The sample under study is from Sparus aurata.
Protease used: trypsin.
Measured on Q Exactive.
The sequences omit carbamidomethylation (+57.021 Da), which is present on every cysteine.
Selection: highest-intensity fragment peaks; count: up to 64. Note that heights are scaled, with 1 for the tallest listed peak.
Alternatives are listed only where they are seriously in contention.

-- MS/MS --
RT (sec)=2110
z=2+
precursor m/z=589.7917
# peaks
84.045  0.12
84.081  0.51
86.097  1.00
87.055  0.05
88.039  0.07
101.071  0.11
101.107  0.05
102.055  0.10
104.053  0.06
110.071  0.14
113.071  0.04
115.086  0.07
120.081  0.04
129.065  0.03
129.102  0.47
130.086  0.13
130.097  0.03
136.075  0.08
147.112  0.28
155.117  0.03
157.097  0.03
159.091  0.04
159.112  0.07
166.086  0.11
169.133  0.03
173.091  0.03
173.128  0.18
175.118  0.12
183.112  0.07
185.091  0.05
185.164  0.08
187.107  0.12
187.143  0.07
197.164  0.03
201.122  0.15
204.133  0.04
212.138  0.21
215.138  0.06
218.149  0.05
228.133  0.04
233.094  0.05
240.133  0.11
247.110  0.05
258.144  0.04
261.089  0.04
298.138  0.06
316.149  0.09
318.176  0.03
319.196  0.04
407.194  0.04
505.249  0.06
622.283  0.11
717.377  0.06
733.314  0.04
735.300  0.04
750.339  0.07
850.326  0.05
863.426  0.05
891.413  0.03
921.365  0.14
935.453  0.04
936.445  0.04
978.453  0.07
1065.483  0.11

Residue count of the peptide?
10 residues in total.

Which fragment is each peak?
147.112: y1; 407.194: y3; 622.283: y5; 750.339: y6; 863.426: y7; 978.453: y8; 1065.483: y9; 201.122: b2; 316.149: b3; 129.102: y1-H2O; 130.086: y1-NH3; 258.144: y2-H2O; 733.314: y6-NH3; 183.112: b2-H2O; 298.138: b3-H2O; 173.128: a2; 84.045: immonium E-H2O; 84.081: immonium K-NH3; 86.097: immonium L/I; 88.039: immonium D; 101.071: immonium Q; 101.107: immonium K; 102.055: immonium E; 104.053: immonium M

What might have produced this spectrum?
ISDIQSQMEK
ID confidence: 0.99

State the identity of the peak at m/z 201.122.
The annotation at m/z 201.122 is b2, which stands for the first 2 residues (IS), charge 1+.

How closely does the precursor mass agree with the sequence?
Calculation gives m/z 589.7897, hence an error of +3.4 ppm.

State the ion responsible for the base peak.
The signal at m/z 86.097 corresponds to immonium L/I, namely the immonium ion of leucine or isoleucine.

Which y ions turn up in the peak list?
y1, y3, y5, y6, y7, y8 and y9.